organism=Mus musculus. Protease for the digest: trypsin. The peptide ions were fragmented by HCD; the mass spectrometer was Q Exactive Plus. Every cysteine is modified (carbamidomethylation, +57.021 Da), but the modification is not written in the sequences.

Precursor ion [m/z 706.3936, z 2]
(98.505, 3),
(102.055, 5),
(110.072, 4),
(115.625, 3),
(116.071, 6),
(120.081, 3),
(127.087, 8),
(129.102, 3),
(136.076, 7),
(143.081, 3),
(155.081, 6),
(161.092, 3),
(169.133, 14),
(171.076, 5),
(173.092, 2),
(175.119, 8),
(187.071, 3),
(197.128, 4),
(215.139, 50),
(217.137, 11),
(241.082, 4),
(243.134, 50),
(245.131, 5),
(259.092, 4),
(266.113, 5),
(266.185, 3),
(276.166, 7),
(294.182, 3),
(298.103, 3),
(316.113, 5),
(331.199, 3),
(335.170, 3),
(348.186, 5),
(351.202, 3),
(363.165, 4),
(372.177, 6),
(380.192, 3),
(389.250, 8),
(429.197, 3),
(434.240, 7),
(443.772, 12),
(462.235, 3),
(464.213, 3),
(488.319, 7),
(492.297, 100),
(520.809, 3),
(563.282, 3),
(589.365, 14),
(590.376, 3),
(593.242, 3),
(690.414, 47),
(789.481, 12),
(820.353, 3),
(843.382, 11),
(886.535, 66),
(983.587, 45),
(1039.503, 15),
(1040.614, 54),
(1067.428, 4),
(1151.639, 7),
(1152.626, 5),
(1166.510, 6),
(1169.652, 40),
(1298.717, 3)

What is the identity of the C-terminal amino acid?
Arginine (R)

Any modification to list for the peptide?
Modifications to report: none.

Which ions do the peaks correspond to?
175.12 y1 +R, 276.17 y2 +T, 389.25 y3 +L, 488.32 y4 +V, 589.37 y5 +T, 690.41 y6 +T, 789.48 y7 +V, 886.54 y8 +P, 443.77 y8++, 983.59 y9 +P, 492.30 y9++, 1040.61 y10 +G, 520.81 y10++, 1169.65 y11 +E, 243.13 b2 +LE, 372.18 b3 +E, 429.20 b4 +G, 1151.64 y11-H2O, 1152.63 y11-NH3, 215.14 a2, 127.09 GP-CO internal, 155.08 GP internal, 169.13 PV-CO internal, 187.07 EG internal, 197.13 PV internal, 241.08 EE-H2O internal, 259.09 EE internal, 294.18 PPV internal, 298.10 EEG-H2O internal, 316.11 EEG internal, 351.20 GPPV internal, 102.06 imm(E)

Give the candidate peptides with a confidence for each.
LEEGPPVTTVLTR, probability 99%

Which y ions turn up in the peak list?
y1, y2, y3, y4, y5, y6, y7, y8, y9, y10 and y11.

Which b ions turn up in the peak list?
b2, b3 and b4.

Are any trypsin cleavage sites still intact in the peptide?
It has none.

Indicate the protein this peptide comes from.
Pyruvate dehydrogenase E1 component subunit alpha, somatic form, mitochondrial (Pdha1, P35486), residues 46 to 58.